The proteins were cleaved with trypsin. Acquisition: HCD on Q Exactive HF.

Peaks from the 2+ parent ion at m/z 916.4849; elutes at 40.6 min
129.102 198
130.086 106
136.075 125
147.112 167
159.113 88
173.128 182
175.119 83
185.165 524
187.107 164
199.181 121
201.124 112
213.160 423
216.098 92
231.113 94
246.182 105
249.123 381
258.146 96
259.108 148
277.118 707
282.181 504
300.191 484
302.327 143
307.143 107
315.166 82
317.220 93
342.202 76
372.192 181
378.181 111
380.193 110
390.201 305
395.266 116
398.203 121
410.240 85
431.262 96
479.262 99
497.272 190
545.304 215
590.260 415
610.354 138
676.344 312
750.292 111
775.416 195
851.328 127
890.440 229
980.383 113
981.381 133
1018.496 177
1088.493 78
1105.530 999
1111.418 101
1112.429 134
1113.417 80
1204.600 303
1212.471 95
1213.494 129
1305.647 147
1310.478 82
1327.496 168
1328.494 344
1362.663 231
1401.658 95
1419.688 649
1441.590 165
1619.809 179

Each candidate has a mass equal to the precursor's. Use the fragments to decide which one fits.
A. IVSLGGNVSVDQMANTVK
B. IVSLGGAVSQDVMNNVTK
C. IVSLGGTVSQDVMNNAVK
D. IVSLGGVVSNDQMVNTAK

C, which is IVSLGGTVSQDVMNNAVK. For the b and y ions, the match counts are 8 for A, 7 for B, 17 for C and 7 for D.

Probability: 99%
Assignments:
  147.112 y1
  246.182 y2
  317.220 y3
  431.262 y4
  545.304 y5
  676.344 y6
  775.416 y7
  890.440 y8
  1018.496 y9
  1105.530 y10
  1204.600 y11
  1305.647 y12
  1362.663 y13
  1419.688 y14
  1619.809 y16
  213.160 b2
  300.191 b3
  129.102 y1-H2O
  130.086 y1-NH3
  282.181 b3-H2O
  395.266 b4-H2O
  610.354 b7-H2O
  185.165 a2
  159.113 internal VS-CO
  173.128 internal SL-CO
  187.107 internal VS
  201.124 internal SL
  216.098 internal SQ
  258.146 internal SLG
  315.166 internal VSQ